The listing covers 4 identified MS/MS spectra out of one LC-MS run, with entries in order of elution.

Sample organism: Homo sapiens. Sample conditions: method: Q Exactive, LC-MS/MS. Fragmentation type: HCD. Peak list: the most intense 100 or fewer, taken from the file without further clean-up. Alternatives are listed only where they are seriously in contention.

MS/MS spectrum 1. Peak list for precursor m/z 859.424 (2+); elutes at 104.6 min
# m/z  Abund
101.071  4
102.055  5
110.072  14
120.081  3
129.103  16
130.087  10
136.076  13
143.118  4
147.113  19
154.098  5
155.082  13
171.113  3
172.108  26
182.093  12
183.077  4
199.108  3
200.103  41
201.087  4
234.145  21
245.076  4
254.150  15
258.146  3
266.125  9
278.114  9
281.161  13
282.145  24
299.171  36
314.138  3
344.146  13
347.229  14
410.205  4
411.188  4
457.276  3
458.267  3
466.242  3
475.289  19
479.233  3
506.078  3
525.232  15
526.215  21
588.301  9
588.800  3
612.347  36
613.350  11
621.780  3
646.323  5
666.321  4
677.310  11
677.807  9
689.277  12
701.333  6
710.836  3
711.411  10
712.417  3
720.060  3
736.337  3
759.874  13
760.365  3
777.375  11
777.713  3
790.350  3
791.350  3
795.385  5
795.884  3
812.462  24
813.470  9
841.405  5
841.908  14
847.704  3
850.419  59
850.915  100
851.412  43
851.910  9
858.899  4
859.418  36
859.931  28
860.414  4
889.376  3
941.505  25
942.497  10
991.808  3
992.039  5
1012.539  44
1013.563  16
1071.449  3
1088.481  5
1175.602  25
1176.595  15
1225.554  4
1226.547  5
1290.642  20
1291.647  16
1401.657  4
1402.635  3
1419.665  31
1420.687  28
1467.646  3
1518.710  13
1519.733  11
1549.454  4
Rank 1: QAVEDYAETVHQLSK [0.99]
Theoretical neutral mass: 1716.8319 Da
From protein: Spectrin beta chain, non-erythrocytic 1 (SPTBN1, Q01082)
Location: 1639-1653
Organism: Homo sapiens
Assignments: 850.915 parent-NH3++ | 850.419 parent-H2O++ | 1012.539 y9 | 851.412 parent-NH3++ iso1 | 200.103 b2 | 612.347 y5 | 299.171 b3 | 859.418 parent++ | 1419.665 y12 | 172.108 a2 | 941.505 y8 | 1175.602 y10 | 282.145 b3-NH3 | 812.462 y7 | 526.215 b5-NH3 | 234.145 y2 | 1290.642 y11 | 147.113 y1 | 475.289 y4 | 1291.647 y11 iso1 | 129.103 y1-H2O | 525.232 b5-H2O | 347.229 y3 | 110.072 H immonium | 136.076 Y immonium | 281.161 b3-H2O | 759.874 y13++ | 344.146 internal-VED | 182.093 b2-H2O | 689.277 b6-NH3 | 777.375 b14-H2O++ | 613.350 y5 iso1 | 677.310 b12-H2O++ | 711.411 y6 | 130.087 y1-NH3 | 677.807 b12-H2O++ iso1 | 851.910 parent-NH3++ iso2 | 588.301 y10++ | 813.470 y7 iso1 | 266.125 internal-HQ | 701.333 y12-H2O++ | 102.055 E immonium | 795.385 y14++ | 1226.547 b11-NH3 | 1088.481 b10-H2O | 101.071 a1 | 410.205 b4-H2O | 183.077 b2-NH3 | 143.118 internal-AV-CO | 201.087 internal-AE | 411.188 b4-NH3 | 1225.554 b11-H2O | 245.076 internal-ED | 1401.657 y12-H2O | 1402.635 y12-NH3 | 171.113 internal-AV | 712.417 y6 iso1 | 795.884 y14++ iso1 | 588.800 y10++ iso1 | 457.276 y4-H2O | 466.242 internal-TVHQ | 458.267 y4-NH3

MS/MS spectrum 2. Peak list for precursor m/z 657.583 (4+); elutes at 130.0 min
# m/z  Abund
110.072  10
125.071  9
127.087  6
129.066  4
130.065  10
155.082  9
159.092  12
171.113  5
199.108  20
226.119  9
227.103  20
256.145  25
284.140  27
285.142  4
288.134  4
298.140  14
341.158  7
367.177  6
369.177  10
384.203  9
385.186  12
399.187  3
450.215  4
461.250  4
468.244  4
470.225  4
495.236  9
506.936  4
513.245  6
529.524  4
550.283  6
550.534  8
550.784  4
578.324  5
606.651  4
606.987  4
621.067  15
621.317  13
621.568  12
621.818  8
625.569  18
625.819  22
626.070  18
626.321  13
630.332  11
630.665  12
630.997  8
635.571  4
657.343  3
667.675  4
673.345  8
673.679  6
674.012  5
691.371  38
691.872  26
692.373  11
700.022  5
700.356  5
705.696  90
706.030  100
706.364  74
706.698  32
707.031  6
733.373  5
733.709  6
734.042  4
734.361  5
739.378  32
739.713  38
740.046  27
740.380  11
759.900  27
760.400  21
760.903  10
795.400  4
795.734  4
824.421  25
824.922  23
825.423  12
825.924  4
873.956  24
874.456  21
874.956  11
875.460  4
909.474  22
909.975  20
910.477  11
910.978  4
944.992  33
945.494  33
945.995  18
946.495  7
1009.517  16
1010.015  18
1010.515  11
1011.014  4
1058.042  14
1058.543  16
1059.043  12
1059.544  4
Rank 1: AGPWTPEAAVEHPEAVRQLHREF [0.99]
Theoretical neutral mass: 2626.3041 Da
From protein: Betaine--homocysteine S-methyltransferase 1 (BHMT, Q93088)
Location: 41-63
Organism: Homo sapiens
Assignments: 706.030 y18+++ iso1 | 705.696 y18+++ | 706.364 y18+++ iso2 | 691.371 y11++ | 739.713 y19+++ iso1 | 944.992 y16++ | 945.494 y16++ iso1 | 706.698 y18+++ iso3 | 739.378 y19+++ | 740.046 y19+++ iso2 | 284.140 internal-PW | 759.900 y12++ | 691.872 y11++ iso1 | 824.421 y13++ | 256.145 internal-PW-CO | 873.956 y14++ | 824.922 y13++ iso1 | 625.819 y21++++ iso1 | 909.474 y15++ | 760.400 y12++ iso1 | 874.456 y14++ iso1 | 227.103 internal-PE | 909.975 y15++ iso1 | 199.108 internal-TP | 625.569 y21++++ | 945.995 y16++ iso2 | 1010.015 y17++ iso1 | 626.070 y21++++ iso2 | 1009.517 y17++ | 1058.543 y18++ iso1 | 298.140 internal-PEA | 1058.042 y18++ | 626.321 y21++++ iso3 | 825.423 y13++ iso2 | 385.186 internal-PWT | 159.092 W immonium | 630.665 y16+++ iso1 | 1059.043 y18++ iso2 | 910.477 y15++ iso2 | 630.332 y16+++ | 692.373 y11++ iso2 | 874.956 y14++ iso2 | 1010.515 y17++ iso2 | 740.380 y19+++ iso3 | 110.072 H immonium | 369.177 internal-PEAA | 760.903 y12++ iso2 | 226.119 b3 | 495.236 b5-H2O | 155.082 internal-GP | 630.997 y16+++ iso2 | 673.345 y17+++ | 946.495 y16++ iso3 | 341.158 internal-GPW | 367.177 internal-PWT-H2O | 673.679 y17+++ iso1 | 513.245 b5 | 127.087 internal-GP-CO | 171.113 internal-AV | 674.012 y17+++ iso2 | 578.324 y9++ | 1059.544 y18++ iso3 | 910.978 y15++ iso3 | 468.244 internal-PEAAV | 285.142 internal-PW iso1 | 606.987 y15+++ iso1 | 875.460 y14++ iso3 | 606.651 y15+++ | 506.936 y12+++ | 461.250 y11+++ | 825.924 y13++ iso3 | 1011.014 y17++ iso3 | 129.066 b2 | 288.134 internal-WT | 399.187 internal-TPEA

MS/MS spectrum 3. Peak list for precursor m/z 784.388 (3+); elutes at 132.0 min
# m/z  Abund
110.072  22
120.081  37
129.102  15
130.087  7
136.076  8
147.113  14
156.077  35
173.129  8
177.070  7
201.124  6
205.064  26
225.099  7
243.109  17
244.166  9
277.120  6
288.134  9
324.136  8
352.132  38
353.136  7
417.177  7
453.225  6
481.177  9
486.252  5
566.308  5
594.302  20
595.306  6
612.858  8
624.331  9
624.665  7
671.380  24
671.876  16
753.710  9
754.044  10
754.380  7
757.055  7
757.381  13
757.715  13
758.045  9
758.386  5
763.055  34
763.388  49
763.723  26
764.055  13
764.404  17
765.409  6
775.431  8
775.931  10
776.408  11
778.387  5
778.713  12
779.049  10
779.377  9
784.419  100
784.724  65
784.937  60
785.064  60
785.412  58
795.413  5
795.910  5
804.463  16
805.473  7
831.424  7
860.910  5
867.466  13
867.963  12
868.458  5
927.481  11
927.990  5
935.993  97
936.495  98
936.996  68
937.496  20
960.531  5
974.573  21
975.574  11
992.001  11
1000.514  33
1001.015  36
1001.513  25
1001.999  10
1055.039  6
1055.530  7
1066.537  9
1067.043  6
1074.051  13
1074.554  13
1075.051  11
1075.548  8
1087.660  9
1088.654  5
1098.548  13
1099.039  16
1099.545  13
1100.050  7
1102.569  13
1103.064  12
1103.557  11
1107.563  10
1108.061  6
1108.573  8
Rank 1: M[Oxidation]GFEPLAYRGLETGSREVVSH [0.99]
Theoretical neutral mass: 2350.1376 Da
From protein: 4-hydroxyphenylpyruvate dioxygenase (HPD, P32754)
Location: 40-60
Organism: Homo sapiens
Assignments: 936.495 y17++ iso1 | 935.993 y17++ | 936.996 y17++ iso2 | 763.388 parent-CH4SO+++ iso1 | 352.132 b3 | 120.081 F immonium | 1001.015 y18++ iso1 | 156.077 y1 | 763.055 parent-CH4SO+++ | 1000.514 y18++ | 205.064 b2 | 763.723 parent-CH4SO+++ iso2 | 1001.513 y18++ iso2 | 110.072 H immonium | 937.496 y17++ iso3 | 243.109 y2 | 764.055 parent-CH4SO+++ iso3 | 1074.051 y19++ | 1074.554 y19++ iso1 | 1102.569 y20++ | 1098.548 b20++ | 1103.064 y20++ iso1 | 778.713 parent-NH3+++ | 992.001 y18-NH3++ | 1075.051 y19++ iso2 | 927.481 y17-NH3++ | 1103.557 y20++ iso2 | 779.049 parent-NH3+++ iso1 | 288.134 b3-CH4SO | 779.377 parent-NH3+++ iso2 | 481.177 b4 | 136.076 Y immonium | 1075.548 y19++ iso3 | 324.136 a3 | 225.099 y2-H2O | 177.070 a2 | 353.136 b3 iso1 | 417.177 b4-CH4SO | 1055.039 b19++ | 277.120 internal-FE | 795.910 y14++ iso1 | 778.387 parent-H2O+++ | 927.990 y17-NH3++ iso1 | 486.252 y9++ | 795.413 y14++

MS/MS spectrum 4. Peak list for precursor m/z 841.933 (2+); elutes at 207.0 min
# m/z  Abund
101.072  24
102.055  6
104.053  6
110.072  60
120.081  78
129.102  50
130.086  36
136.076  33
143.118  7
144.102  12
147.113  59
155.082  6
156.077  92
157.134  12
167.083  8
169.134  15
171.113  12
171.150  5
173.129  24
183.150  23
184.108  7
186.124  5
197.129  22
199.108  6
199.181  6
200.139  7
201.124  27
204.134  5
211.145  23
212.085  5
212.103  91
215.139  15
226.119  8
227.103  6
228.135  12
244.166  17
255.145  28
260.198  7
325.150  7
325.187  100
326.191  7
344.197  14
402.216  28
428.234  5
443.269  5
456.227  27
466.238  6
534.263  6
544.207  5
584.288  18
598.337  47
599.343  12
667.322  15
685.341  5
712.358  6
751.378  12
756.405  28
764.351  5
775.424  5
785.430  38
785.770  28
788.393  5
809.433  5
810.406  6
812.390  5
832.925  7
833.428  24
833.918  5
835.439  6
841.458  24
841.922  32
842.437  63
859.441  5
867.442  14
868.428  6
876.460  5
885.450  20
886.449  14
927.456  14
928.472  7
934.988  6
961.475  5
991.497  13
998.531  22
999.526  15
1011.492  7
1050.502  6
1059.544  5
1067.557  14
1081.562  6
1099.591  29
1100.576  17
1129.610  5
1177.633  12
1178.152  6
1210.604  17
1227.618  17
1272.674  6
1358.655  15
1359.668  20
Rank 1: PNLMQTLEGTPVFVH [0.99]
Theoretical neutral mass: 1681.8498 Da
Assignments: 325.187 b3 | 156.077 y1 | 212.103 b2 | 120.081 F immonium | 110.072 H immonium | 598.337 y5 | 1099.591 y10 | 255.145 y2 | 402.216 y3 | 756.405 y7 | 456.227 b4 | 101.072 Q immonium | 833.428 parent-NH3++ | 197.129 internal-PV | 998.531 y9 | 885.450 y8 | 584.288 b5 | 1210.604 y11-NH3 | 215.139 internal-TL | 667.322 b6-H2O | 999.526 y9 iso1 | 169.134 internal-PV-CO | 344.197 internal-PVF | 927.456 b8 | 867.442 y8-H2O | 886.449 y8 iso1 | 171.113 internal-TP-CO | 228.135 internal-NL | 599.343 y5 iso1 | 326.191 b3 iso1 | 832.925 parent-H2O++ | 184.108 a2 | 200.139 internal-NL-CO | 199.108 internal-TP | 104.053 M immonium | 1081.562 y10-H2O | 102.055 E immonium | 443.269 internal-PVFV | 685.341 b6 | 428.234 a4